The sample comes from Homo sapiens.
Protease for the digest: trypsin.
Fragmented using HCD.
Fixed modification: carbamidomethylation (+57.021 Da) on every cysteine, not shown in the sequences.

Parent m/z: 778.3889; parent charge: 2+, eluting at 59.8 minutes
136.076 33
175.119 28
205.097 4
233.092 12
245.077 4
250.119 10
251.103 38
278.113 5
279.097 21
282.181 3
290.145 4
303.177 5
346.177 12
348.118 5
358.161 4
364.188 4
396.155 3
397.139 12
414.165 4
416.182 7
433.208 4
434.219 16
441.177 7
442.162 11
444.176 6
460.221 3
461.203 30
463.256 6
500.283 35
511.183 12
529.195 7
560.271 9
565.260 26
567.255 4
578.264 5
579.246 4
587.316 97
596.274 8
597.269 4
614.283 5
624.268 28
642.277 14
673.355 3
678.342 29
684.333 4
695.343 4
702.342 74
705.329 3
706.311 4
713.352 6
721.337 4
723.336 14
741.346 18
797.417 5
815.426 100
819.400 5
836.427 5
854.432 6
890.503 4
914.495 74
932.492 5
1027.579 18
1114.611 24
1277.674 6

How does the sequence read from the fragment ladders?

The 2+ precursor at m/z 778.3889 corresponds to a neutral mass of 1554.763 Da.

Take water plus a proton (19.018) as the start and read the y series from the C-terminus:
y1 175.119: +156.101 = R
y2 290.145: +115.026 = D
y4 500.283: +210.138 = perhaps L/I + P (order unknown)
y5 587.316: +87.033 = S
y6 702.342: +115.026 = D
y7 815.426: +113.084 = L/I
y8 914.495: +99.069 = V
y9 1027.579: +113.084 = L/I
y10 1114.611: +87.032 = S
y11 1277.674: +163.063 = Y
From the end of the y ladder to the whole peptide (MH+): 278.10 = perhaps D + Y, or F + M (order unknown)

b ladder (N-terminus first), start = proton (1.007):
b2 279.097: +278.090 = perhaps D + Y, or F + M, or M + M(+15.99) (order unknown)
b3 442.162: +163.065 = Y
b4 529.195: +87.033 = S
b5 642.277: +113.082 = L/I
b6 741.346: +99.069 = V
b7 854.432: +113.086 = L/I

So far the sequence reads <278.090>YSLVLDS<210.138>DR, with masses in place of the unread parts. I and L are not distinguished.

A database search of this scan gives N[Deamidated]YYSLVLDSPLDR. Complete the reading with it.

278.090: N[Deamidated]Y, 278.090 by calculation
210.138: PL, 210.137 by calculation
The peptide's calculated mass is 1554.757 Da.

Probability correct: 0.99
Labelled peaks: 815.43 [y(7)]; 587.32 [y(5)]; 914.50 [y(8)]; 702.34 [y(6)]; 251.10 [a(2)]; 500.28 [y(4)]; 136.08 [immonium Y]; 624.27 [b(5)-H2O]; 175.12 [y(1)]; 1114.61 [y(10)]; 279.10 [b(2)]; 741.35 [b(6)]; 1027.58 [y(9)]; 723.34 [b(6)-H2O]; 642.28 [b(5)]; 511.18 [b(4)-H2O]; 346.18 [int(YSL-H2O)]; 442.16 [b(3)]; 529.20 [b(4)]; 463.26 [int(YSLV)]; 1277.67 [y(11)]; 854.43 [b(7)]; 713.35 [a(6)]; 797.42 [y(7)-H2O]; 614.28 [a(5)]; 836.43 [b(7)-H2O]; 684.33 [y(6)-H2O]; 364.19 [int(YSL)]; 290.15 [y(2)]; 414.17 [a(3)]